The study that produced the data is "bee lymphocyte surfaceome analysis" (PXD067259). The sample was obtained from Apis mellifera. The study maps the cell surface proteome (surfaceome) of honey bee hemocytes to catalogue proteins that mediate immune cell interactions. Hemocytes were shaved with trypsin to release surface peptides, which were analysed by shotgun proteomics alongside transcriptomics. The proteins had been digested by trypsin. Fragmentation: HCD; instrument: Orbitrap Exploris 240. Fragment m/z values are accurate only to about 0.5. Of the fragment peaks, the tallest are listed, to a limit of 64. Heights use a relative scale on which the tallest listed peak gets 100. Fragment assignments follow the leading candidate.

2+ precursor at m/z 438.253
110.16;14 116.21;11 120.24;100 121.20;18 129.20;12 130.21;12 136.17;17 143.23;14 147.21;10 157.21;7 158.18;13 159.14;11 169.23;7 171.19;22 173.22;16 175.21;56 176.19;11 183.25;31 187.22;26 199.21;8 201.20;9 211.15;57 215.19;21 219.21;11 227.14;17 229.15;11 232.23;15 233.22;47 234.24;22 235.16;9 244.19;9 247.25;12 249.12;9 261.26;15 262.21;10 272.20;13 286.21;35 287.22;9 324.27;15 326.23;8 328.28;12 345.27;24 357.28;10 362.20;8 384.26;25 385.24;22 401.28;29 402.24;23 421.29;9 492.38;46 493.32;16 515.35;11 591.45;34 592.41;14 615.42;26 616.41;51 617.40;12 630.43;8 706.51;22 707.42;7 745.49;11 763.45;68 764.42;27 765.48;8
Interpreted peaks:
175.21,y1 +R
401.28,y3 +PE
615.42,y5 +TI
261.26,b2 +IF
362.20,b3 +T
157.21,y1-H2O
158.18,y1-NH3
384.26,y3-NH3
233.22,a2
120.24,immonium F
Best match: IFTIPER (confidence 80%); another sequence or form (confidence 20%)
Observed mass: 874.491 Da